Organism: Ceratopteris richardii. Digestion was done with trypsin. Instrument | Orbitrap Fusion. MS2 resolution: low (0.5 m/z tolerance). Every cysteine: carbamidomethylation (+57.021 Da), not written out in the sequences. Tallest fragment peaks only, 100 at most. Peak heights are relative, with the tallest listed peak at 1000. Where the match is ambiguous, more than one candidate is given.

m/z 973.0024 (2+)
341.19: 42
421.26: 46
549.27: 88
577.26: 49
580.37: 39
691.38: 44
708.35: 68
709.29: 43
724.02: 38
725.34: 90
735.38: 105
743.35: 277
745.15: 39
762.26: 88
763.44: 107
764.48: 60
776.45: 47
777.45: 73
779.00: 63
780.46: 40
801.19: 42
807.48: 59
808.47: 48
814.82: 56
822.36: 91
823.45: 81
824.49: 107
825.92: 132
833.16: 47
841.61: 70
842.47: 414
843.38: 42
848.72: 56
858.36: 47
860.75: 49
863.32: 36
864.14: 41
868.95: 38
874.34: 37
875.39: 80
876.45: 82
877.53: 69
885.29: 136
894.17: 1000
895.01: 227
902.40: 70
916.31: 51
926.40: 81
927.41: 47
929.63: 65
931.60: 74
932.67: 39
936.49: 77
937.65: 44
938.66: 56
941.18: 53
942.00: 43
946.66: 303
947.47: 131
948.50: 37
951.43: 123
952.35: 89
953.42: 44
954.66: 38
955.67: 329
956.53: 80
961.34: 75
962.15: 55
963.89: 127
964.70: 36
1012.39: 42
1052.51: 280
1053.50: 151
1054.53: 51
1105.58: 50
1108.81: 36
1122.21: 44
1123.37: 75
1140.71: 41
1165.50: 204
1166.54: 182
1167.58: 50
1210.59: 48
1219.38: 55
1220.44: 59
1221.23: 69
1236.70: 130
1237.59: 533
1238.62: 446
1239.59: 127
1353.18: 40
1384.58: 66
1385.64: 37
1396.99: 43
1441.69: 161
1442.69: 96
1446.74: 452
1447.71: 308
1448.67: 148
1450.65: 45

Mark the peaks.
y3 +FVR = 421.26 | y5 +GA = 549.27 | y7 +SV = 735.38 | y8 +S = 822.36 | y9 +E = 951.43 | y10 +T = 1052.51 | y11 +L = 1165.50 | y12 +A = 1236.70 | y14 +PL = 1446.74 | y17(2+) +PDQ = 894.17 | b8 = 780.46 | b12 = 1210.59 | b7-18 = 691.38 | b8-18 = 762.26 | b8-17 = 763.44 | b9-18 = 875.39 | b9-17 = 876.45 | b11-18 = 1105.58 | precursor-18(2+) = 963.89 | b8-17+i = 764.48 | y9+i = 952.35 | y10+i = 1053.50 | y11+i = 1166.54 | y14+i = 1447.71

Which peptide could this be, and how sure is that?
{"GTPDQPLALTESSVGAFVR": "confident, 99%"}

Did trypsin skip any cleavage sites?
No missed cleavages.

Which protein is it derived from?
Amine oxidase domain-containing protein (KP509_39G014400, A0A8T2PY94), residues 135 to 153.